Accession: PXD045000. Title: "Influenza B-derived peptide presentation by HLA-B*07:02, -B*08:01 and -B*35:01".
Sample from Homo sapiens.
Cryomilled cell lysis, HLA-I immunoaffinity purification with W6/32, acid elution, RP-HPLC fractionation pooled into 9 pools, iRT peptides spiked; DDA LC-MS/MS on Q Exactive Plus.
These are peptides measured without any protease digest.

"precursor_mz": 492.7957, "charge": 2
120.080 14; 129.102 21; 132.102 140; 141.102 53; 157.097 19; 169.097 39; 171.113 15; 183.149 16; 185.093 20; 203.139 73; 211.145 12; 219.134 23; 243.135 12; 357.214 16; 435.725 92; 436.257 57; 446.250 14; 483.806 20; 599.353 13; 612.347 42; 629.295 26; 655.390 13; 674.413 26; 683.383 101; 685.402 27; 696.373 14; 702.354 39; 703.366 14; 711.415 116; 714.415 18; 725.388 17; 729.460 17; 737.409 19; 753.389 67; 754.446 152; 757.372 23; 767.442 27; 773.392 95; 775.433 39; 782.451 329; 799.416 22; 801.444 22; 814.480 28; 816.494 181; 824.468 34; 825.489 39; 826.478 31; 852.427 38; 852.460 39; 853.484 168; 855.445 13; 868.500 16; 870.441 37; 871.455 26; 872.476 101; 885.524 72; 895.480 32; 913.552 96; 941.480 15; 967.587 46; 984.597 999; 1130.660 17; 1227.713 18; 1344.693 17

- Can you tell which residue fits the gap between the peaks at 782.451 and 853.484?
  The residue mass of alanine (A) is 71.037, which matches the gap of 71.033.

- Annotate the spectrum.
  y1 +L 132.102, y2 +A 203.139, y7 729.460, y8 +S 816.494, y9 +P 913.552, b2 +AP 169.097, b6 612.347, b7 +A 683.383, b8 +V 782.451, b9 +A 853.484, a2 141.102, a7 655.390, a9 825.489

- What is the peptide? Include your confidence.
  {"APSVRTAVAL": "confident, 99%"}